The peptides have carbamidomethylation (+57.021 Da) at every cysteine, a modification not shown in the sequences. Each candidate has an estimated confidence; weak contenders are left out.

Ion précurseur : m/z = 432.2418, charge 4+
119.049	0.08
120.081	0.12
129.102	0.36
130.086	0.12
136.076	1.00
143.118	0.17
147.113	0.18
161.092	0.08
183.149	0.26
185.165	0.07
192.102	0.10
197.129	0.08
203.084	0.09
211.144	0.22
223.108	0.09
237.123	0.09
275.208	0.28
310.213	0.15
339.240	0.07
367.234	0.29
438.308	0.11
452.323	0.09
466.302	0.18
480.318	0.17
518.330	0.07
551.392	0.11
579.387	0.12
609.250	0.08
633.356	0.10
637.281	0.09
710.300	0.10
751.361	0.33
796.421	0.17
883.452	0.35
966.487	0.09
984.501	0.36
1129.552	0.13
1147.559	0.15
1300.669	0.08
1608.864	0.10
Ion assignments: 147.113: y1+, 275.208: y2+, 518.330: y4+, 633.356: y5+, 796.421: y6+, 883.452: y7+, 984.501: y8+, 1147.559: y9+, 197.129: b2+, 310.213: b3+, 466.302: b5+, 579.387: b6+, 129.102: y1-H2O+, 130.086: y1-NH3+, 966.487: y8-H2O+, 1129.552: y9-H2O+, 1608.864: y14-H2O+, 438.308: a5+, 551.392: a6+, 183.149: internal PL-CO, 211.144: internal PL, 367.234: internal PLVG, 480.318: internal PLVGL, 136.076: immonium Y
Best match: VPLVGLYTSYDKDKK (99%)
PTMs: none | Backbone bonds with an ion: 11 of 14 | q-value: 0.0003 | From protein: Protein disulfide-isomerase (NEMVEDRAFT_v1g193399, A7STM8) | Protein's organism: Nematostella vectensis

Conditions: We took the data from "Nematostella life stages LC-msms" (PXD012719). The sample was prepared from Nematostella vectensis. The proteins were cleaved with trypsin. Instrument of acquisition: Q Exactive. The software merged each recognised isotope cluster into one peak at charge 1.